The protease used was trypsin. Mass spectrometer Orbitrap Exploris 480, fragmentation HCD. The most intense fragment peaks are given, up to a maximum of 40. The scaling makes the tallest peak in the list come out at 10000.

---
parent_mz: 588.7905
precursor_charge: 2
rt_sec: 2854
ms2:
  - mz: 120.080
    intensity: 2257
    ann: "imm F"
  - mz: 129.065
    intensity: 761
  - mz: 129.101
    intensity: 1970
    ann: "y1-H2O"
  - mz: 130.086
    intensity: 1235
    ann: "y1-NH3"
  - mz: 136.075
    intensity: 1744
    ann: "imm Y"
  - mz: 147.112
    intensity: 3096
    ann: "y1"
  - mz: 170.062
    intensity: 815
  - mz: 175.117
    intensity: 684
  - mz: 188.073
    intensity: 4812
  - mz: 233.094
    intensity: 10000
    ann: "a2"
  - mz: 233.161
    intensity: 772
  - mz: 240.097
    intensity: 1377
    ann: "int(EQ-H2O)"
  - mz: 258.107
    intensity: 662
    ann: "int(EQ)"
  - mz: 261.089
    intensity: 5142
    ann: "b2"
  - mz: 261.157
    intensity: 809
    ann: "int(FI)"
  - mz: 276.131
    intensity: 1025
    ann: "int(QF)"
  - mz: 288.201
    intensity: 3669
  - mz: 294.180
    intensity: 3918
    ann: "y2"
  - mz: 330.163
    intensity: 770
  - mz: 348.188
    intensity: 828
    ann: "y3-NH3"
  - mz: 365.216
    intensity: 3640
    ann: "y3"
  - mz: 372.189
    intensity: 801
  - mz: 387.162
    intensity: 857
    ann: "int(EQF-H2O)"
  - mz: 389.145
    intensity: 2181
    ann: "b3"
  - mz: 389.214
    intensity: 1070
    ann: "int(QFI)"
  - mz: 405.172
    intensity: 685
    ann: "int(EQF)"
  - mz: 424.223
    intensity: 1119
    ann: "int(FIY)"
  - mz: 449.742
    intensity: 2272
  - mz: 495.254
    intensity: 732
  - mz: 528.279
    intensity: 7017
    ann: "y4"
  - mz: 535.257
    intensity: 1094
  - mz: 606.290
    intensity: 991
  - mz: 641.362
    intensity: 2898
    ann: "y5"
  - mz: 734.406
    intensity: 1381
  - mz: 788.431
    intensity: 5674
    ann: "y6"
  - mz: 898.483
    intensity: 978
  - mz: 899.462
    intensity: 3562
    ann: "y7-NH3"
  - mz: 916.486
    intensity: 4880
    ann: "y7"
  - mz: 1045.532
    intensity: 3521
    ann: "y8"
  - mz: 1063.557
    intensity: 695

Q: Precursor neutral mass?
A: 1175.566 Da, where the mass equals 2 times (m/z − 1.00728).

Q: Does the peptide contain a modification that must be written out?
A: No reportable modification.

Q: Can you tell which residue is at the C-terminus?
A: It is lysine (K).

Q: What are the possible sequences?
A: MEQFIYAFK (99%)